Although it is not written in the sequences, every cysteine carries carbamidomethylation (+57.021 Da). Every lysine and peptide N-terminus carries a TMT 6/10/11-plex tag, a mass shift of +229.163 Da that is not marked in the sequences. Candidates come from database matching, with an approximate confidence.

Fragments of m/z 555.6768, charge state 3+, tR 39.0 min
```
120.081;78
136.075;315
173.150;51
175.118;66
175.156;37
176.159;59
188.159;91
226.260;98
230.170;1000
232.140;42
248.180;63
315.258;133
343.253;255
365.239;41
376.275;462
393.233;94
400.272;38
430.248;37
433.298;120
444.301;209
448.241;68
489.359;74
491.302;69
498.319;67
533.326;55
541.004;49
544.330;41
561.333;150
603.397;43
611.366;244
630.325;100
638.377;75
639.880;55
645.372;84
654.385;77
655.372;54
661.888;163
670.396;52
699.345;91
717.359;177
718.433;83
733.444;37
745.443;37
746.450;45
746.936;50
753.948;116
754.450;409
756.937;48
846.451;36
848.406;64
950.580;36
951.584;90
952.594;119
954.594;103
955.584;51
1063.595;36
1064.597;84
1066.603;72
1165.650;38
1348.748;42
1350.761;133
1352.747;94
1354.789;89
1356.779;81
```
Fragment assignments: 376.275 y1, 491.302 y2, 498.319 y4^2+, 611.366 y6^2+, 661.888 y7^2+, 343.253 b1, 444.301 b2, 670.396 b4, 645.372 b7^2+, 315.258 a1, 846.451 internal PEKFD, 120.081 imm. F, 230.170 tag ion
Plausible peptides:
1) LTPEKFDK, 0.99
Formula: C69[13C]12H132N13[15N]3O20
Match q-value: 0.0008
From protein: Eukaryotic translation initiation factor 4 gamma 2 (EIF4G2, P78344)
Location: 88-95

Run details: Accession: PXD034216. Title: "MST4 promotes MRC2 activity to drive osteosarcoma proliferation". The sample was obtained from Homo sapiens. Protein digestion was performed with trypsin. Note that the data were acquired on Orbitrap Fusion with HCD fragmentation.